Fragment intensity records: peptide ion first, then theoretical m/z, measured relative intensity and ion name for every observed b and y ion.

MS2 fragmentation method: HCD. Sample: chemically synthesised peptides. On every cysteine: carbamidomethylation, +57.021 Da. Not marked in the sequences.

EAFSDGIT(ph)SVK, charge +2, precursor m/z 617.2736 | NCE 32
147.113	46	y(1)
201.087	42	b(2)
246.181	6	y(2)
333.213	16	y(3)
517.234	13	y(9)(2+)
684.333	38	y(6)
799.360	37	y(7)
886.392	100	y(8)
1033.460	20	y(9)

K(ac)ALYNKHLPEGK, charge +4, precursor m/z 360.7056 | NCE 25
147.113	9	y(1)
204.134	42	y(2)
215.618	74	y(4)(2+)
242.150	39	b(2)
272.160	8	y(5)(2+)
299.836	11	b(7)(3+)
308.175	1	y(8)(3+)
333.177	16	y(3)
337.531	2	b(8)(3+)
340.690	8	y(6)(2+)
355.234	36	b(3)
362.529	4	y(9)(3+)
369.882	1	b(9)(3+)
400.224	19	y(10)(3+)
404.737	10	y(7)(2+)
412.896	1	b(10)(3+)
423.903	32	y(11)(3+)
430.230	100	y(4)
431.903	2	b(11)(3+)
449.251	39	b(7)(2+)
461.759	17	y(8)(2+)
505.793	11	b(8)(2+)
518.297	5	b(4)
543.291	50	y(9)(2+)
599.833	8	y(10)(2+)
632.340	1	b(5)
635.351	3	y(11)(2+)
680.373	10	y(6)
760.435	7	b(6)
808.468	1	y(7)

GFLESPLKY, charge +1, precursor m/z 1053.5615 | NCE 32
205.097	23	b(2)
310.176	96	y(2)
318.181	32	b(3)
423.260	13	y(3)
447.224	10	b(4)
520.313	100	y(4)
534.256	14	b(5)
607.345	45	y(5)
631.309	15	b(6)
736.388	9	y(6)
744.393	12	b(7)
849.472	7	y(7)
872.488	4	b(8)

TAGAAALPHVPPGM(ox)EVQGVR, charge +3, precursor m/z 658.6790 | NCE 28
173.092	44	b(2)
175.119	8	y(1)
230.114	27	b(3)
301.151	16	b(4)
344.193	2	y(6)(2+)
372.188	6	b(5)
443.225	3	b(6)
459.267	2	y(4)
494.748	3	y(9)(2+)
543.274	70	y(10)(2+)
661.338	7	y(12)(2+)
687.378	3	y(6)
709.864	64	y(13)(2+)
766.406	11	y(14)(2+)
790.421	3	b(9)
801.925	19	y(15)(2+)
837.443	29	y(16)(2+)
872.962	10	y(17)(2+)
889.489	12	b(10)
901.473	78	y(18)(2+)
988.488	8	y(9)
1085.541	100	y(10)
1184.609	6	y(11)
1418.721	10	y(13)

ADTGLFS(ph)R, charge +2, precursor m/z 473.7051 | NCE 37
175.119	100	y(1)
187.071	72	b(2)
288.119	11	b(3)
342.117	6	y(2)
659.291	13	y(5)

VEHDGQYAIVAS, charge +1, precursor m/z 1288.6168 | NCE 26
366.177	4	b(3)
481.204	6	b(4)
538.226	3	b(5)
666.284	27	b(6)
829.348	38	b(7)
900.385	70	b(8)
1013.469	100	b(9)
1060.506	12	y(10)
1112.537	84	b(10)
1183.574	51	b(11)

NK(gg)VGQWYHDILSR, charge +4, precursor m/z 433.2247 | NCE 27
175.119	6	y(1)
179.098	4	b(2)(2+)
228.632	6	b(3)(2+)
262.151	15	y(2)
357.188	67	b(2)
370.706	34	y(6)(2+)
375.235	20	y(3)
452.238	31	y(7)(2+)
456.257	8	b(3)
458.570	4	y(11)(3+)
488.319	18	y(4)
513.278	4	b(4)
539.283	4	y(12)(3+)
545.277	50	y(8)(2+)
603.346	33	y(5)
609.307	8	y(9)(2+)
637.817	100	y(10)(2+)
641.337	4	b(5)
687.352	34	y(11)(2+)
740.405	42	y(6)
903.468	26	y(7)
1089.548	11	y(8)